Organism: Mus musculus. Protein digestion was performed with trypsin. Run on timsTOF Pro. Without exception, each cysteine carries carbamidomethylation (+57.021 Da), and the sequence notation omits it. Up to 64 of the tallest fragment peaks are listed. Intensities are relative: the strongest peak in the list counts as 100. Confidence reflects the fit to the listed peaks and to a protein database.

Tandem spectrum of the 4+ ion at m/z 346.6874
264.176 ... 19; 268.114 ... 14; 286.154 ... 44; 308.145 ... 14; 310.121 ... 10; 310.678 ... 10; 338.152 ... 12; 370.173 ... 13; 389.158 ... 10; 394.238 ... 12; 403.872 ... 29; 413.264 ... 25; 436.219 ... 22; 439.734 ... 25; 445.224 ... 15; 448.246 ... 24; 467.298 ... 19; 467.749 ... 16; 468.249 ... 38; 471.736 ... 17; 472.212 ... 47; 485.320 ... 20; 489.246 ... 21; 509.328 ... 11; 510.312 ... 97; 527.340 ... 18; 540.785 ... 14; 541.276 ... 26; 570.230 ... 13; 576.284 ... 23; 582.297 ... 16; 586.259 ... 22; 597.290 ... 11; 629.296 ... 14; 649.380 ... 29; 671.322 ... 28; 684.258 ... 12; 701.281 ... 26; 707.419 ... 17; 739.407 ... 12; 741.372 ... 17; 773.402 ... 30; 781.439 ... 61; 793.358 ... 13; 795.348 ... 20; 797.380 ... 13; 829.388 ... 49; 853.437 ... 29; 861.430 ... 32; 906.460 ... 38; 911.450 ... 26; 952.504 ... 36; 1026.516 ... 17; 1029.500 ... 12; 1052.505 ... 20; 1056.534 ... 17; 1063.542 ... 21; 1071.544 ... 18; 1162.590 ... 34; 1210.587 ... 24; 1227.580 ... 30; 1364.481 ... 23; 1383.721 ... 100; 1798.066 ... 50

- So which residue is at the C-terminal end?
  R, that is, arginine.

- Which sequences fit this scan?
  REEGNDRPVRR - 99%

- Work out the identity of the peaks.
  527.340	y4
264.176	y4^2
286.154	b2
472.212	b4
586.259	b5
701.281	b6
403.872	b10^3
413.264	y3-17
509.328	y4-18
510.312	y4-17
781.439	y6-17
448.246	y7-17^2
952.504	y8-17
540.785	y9-18^2
541.276	y9-17^2
1210.587	y10-17
684.258	b6-17
1383.721	p

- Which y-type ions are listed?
  y4.

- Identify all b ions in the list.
  b2, b4, b5, b6 and b10.

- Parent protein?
  Protein PRRC2C (Prrc2c, Q3TLH4), residues 977 to 987.